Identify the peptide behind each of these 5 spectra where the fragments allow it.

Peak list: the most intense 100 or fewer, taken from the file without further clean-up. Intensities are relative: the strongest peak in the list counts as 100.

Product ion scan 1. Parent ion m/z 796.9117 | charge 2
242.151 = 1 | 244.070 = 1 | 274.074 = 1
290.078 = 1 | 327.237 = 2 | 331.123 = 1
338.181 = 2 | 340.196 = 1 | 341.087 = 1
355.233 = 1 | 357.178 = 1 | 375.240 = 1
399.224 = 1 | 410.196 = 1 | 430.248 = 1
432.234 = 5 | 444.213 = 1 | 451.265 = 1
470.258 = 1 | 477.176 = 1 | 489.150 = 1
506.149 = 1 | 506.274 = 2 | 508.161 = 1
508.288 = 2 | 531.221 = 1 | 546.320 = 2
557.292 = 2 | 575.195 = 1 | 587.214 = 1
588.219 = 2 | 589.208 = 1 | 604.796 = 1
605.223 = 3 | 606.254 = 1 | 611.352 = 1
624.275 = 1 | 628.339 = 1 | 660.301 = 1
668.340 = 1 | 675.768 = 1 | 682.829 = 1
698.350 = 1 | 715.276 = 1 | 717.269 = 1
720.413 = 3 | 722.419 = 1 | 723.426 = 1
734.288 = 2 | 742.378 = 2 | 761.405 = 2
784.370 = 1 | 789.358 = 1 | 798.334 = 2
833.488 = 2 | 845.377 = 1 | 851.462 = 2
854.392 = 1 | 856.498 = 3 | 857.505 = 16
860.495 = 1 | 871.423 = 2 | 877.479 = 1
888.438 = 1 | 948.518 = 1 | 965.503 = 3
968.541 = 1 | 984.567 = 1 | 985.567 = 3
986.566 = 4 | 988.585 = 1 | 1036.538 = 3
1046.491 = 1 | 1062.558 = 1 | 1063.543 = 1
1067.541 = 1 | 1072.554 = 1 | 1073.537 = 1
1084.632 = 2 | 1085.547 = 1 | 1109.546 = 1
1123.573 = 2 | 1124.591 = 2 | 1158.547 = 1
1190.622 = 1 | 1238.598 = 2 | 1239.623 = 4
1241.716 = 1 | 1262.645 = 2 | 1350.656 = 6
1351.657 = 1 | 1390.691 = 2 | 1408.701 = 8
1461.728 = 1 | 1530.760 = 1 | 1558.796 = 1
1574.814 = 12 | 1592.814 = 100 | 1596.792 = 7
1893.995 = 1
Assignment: ALGLDSANEK(hib)GLYR (confidence 90%)
Peak labels: y2+ (338.181); y3+ (451.265); y4+ (508.288); y5+ (722.419); y6+ (851.462); y7+ (965.503); y8+ (1036.538); y9+ (1123.573); y10+ (1238.598); y12+ (1408.701); y13++ (761.405); b3+ (242.151); b4+ (355.233); b5+ (470.258); b6+ (557.292); b8+ (742.378); b9+ (871.423); b10+ (1085.547); y12-H2O+ (1390.691); b9-NH3+ (854.392); b10-H2O+ (1067.541); a4+ (327.237)

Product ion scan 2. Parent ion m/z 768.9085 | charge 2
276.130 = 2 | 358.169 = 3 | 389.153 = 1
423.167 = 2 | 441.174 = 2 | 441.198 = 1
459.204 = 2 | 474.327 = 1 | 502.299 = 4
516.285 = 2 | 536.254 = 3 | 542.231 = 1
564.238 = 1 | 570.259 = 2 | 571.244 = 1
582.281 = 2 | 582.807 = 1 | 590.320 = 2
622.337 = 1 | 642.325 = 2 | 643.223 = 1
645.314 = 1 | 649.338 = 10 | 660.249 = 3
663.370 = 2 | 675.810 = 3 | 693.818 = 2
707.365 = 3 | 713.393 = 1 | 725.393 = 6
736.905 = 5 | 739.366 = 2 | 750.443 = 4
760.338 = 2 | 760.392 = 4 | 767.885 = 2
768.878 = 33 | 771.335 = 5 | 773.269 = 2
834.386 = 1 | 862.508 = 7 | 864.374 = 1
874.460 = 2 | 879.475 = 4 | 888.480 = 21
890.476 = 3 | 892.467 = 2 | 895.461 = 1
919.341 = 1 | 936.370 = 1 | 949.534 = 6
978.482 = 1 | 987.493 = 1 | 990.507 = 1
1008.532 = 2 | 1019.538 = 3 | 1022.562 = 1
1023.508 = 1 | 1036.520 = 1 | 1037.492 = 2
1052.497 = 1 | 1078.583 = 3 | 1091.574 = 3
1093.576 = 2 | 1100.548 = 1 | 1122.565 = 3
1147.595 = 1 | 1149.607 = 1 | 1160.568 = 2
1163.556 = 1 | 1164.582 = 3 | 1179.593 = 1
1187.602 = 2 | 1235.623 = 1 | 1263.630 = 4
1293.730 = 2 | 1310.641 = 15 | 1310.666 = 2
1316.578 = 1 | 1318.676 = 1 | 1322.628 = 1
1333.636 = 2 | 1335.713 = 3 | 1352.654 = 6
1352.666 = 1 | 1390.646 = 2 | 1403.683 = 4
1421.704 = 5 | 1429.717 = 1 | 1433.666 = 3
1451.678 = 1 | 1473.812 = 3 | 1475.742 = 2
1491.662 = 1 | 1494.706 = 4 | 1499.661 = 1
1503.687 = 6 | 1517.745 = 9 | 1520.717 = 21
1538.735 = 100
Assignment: LIFQM(ox)PQNKSTK(hib) (confidence 25%) / LIFQM(ox)PQNK(hib)STK (confidence 15%) / other (confidence 60%)
Too few site-determining ions to place the modification firmly.
Peak labels (first sequence): y5+ (663.370); y7+ (888.480); y9+ (1163.556); y9++ (582.281); y10+ (1310.641); b4+ (502.299); b5+ (649.338); b7+ (874.460); parent-CH4SO++ (736.905); parent-NH3++ (760.392)

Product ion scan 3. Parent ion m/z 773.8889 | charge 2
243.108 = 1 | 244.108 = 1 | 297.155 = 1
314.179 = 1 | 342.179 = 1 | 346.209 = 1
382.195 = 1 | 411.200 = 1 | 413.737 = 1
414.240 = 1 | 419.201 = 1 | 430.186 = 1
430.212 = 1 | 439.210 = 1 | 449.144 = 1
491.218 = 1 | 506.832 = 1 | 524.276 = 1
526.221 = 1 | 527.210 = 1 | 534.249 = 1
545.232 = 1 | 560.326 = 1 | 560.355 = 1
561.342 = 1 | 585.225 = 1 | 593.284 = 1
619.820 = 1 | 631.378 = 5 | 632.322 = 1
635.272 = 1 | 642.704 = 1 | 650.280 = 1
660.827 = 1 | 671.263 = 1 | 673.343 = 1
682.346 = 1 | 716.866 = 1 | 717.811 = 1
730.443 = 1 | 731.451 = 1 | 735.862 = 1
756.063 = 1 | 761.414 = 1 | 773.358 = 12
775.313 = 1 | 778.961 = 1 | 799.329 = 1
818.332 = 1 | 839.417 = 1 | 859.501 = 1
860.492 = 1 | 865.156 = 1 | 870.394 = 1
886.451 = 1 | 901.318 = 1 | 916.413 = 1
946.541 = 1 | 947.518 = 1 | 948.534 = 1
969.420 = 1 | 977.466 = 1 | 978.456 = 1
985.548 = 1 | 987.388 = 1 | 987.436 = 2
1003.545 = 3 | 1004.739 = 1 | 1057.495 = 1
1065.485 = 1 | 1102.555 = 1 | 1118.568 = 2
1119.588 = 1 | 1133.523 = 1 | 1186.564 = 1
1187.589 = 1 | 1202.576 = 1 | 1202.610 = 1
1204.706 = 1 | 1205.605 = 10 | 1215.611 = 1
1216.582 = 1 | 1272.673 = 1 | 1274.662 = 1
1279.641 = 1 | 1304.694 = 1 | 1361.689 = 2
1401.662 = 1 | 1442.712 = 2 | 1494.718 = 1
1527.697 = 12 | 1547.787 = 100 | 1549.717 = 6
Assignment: NAGVSDGSEVAK(hib)AQK (confidence 85%) / other (confidence 15%)
Peak labels: y3+ (346.209); y5+ (631.378); y6+ (730.443); y9+ (1003.545); y10+ (1118.568); y11+ (1205.605); y13+ (1361.689); y14++ (716.866); b3+ (243.108); b4+ (342.179); b11+ (987.436); y11-H2O+ (1187.589); b5-H2O+ (411.200); b6-H2O+ (526.221); b6-NH3+ (527.210); b8-NH3+ (671.263); b11-H2O+ (969.420)

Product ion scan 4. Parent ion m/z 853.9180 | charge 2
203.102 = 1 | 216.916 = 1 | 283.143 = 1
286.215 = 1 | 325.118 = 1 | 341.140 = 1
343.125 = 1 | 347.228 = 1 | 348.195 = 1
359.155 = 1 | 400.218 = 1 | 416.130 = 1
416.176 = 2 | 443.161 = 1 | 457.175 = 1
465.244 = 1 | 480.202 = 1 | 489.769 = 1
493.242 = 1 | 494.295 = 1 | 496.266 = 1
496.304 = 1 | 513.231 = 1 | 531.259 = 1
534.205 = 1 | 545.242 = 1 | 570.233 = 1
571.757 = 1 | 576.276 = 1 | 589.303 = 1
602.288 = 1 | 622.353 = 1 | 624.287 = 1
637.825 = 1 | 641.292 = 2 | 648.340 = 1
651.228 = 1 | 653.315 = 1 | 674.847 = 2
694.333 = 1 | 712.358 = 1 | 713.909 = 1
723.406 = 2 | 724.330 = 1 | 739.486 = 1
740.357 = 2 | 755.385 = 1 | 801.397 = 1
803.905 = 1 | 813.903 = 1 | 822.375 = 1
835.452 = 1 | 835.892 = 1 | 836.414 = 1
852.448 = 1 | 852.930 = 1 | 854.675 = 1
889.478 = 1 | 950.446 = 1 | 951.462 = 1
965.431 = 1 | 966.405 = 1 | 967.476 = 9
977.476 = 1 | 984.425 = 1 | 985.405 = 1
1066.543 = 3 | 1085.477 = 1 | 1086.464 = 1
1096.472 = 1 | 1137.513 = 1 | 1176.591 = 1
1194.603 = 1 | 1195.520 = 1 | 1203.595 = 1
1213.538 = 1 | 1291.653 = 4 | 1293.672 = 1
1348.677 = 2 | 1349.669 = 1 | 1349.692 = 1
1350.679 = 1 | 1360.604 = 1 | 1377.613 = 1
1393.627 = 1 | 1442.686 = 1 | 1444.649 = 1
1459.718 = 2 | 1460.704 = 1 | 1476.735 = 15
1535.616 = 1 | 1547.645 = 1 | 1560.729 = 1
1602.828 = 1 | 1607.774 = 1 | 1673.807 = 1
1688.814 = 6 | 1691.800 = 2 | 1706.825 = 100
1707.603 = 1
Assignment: TEQGPQVDETQFK(lac)K (confidence 75%) / other (confidence 25%)
Peak labels: y2+ (347.228); y3+ (494.295); y4+ (622.353); y5+ (723.406); y7+ (967.476); y8+ (1066.543); y9+ (1194.603); y10+ (1291.653); y11+ (1348.677); y11++ (674.847); y12+ (1476.735); b3+ (359.155); b4+ (416.176); b5+ (513.231); b6+ (641.292); b7+ (740.357); b9+ (984.425); b10+ (1085.477); b11+ (1213.538); b12+ (1360.604); b13+ (1560.729); y7-NH3+ (950.446); y9-H2O+ (1176.591); y10-NH3++ (637.825); y12-NH3+ (1459.718); b3-H2O+ (341.140); b9-H2O+ (966.405); b11-H2O+ (1195.520); a2+ (203.102); parent+ (1706.825); int QGP (283.143); y11+ 13C (1349.669); y11+ 13C (1349.692); y11+ 13C2 (1350.679)

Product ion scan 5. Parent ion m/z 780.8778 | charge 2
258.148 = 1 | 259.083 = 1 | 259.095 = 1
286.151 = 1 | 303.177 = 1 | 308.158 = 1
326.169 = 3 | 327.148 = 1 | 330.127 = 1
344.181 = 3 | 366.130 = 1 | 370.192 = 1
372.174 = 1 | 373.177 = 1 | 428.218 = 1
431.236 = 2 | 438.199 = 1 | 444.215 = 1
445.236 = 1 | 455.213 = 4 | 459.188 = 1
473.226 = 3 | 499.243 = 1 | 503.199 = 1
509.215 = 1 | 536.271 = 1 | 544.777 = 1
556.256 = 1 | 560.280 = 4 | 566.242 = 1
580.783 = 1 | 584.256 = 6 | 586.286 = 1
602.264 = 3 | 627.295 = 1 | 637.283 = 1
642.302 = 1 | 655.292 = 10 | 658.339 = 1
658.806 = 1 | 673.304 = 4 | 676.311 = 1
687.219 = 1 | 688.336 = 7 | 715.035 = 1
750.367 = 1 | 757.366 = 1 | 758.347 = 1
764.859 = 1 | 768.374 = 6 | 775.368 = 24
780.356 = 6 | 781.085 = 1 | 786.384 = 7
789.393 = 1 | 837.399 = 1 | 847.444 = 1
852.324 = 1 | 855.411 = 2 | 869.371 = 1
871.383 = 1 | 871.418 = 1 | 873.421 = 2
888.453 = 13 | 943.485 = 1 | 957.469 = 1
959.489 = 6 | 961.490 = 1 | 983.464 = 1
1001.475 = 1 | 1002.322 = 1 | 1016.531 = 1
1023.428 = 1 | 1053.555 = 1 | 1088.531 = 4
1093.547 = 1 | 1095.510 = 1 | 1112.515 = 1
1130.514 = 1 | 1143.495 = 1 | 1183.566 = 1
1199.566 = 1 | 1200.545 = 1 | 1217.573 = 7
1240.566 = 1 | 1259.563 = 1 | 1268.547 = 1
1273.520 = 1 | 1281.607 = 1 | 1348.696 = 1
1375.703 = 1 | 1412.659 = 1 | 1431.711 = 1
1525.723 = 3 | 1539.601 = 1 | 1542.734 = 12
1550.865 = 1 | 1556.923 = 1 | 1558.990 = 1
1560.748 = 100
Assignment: EK(hib)EEALSQEQQR (confidence 90%)
Peak labels: y2+ (303.177); y3+ (431.236); y4+ (560.280); y5+ (688.336); y6+ (775.368); y7+ (888.453); y8+ (959.489); y9+ (1088.531); y10+ (1217.573); y11+ (1431.711); b2+ (344.181); b3+ (473.226); b4+ (602.264); b5+ (673.304); b6+ (786.384); b7+ (873.421); b8+ (1001.475); b9+ (1130.514); y2-NH3+ (286.151); y6-NH3+ (758.347); y7-NH3+ (871.418); y10-H2O+ (1199.566); y10-NH3+ (1200.545); b2-H2O+ (326.169); b3-H2O+ (455.213); b4-H2O+ (584.256); b5-H2O+ (655.292); b6-H2O+ (768.374); b7-H2O+ (855.411); b8-H2O+ (983.464); b9-H2O+ (1112.515); b10-H2O+ (1240.566); parent+ (1560.748); int EEA (330.127)

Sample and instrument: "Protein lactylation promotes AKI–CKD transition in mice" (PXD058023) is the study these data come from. Origin (species): Mus musculus. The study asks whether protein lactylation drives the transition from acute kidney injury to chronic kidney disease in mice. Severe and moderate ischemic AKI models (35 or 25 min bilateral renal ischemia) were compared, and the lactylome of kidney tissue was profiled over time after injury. Protease used: trypsin. Spectrometer: timsTOF Pro. Peaks come from MaxQuant's processed lists, in which most multiply charged fragments are given as 1+.